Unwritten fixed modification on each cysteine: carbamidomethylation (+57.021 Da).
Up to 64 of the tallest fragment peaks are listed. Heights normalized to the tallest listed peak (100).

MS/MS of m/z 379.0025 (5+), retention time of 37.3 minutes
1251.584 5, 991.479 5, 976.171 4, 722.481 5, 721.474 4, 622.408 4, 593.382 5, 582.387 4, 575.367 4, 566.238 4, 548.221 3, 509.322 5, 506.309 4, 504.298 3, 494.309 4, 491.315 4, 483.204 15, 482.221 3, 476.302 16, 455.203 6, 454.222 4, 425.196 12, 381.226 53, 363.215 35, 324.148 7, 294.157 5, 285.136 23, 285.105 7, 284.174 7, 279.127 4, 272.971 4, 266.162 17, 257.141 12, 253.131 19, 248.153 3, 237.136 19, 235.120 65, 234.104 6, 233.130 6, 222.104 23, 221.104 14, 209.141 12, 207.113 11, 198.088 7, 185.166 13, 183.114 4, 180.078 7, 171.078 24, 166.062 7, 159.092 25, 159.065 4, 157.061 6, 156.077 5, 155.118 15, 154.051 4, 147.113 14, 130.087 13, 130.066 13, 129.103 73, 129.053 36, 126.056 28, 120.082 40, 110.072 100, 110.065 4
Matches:
1) QSFHM(+15.99)VTWHVLKPHK: probable
Modifications: oxidation on M5 | Precursor error: +2.0 ppm | Explained intensity: 49% | Backbone bonds with an ion: 6 of 14 | Taxon: Homo sapiens | Neutral mass: 1889.976 Da | Stretches of unproven order: Q1-H9
Ions assigned: 110.072 is imm H; 120.082 is imm F; 129.103 is y1-18; 130.087 is y1-17; 147.113 is y1; 159.092 is imm W; 198.088 is b2-18; 266.162 is y2-18; 284.174 is y2; 363.215 is y3-18; 381.226 is y3; 425.196 is internal TWH; 476.302 is internal LKPH; 482.221 is b4-18; 483.204 is b4-17; 491.315 is y4-18; 509.322 is y4; 622.408 is y5; 721.474 is y6; 1251.584 is b10-18

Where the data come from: organism=Homo sapiens. The proteins had been digested by trypsin. MS/MS fragmentation: HCD.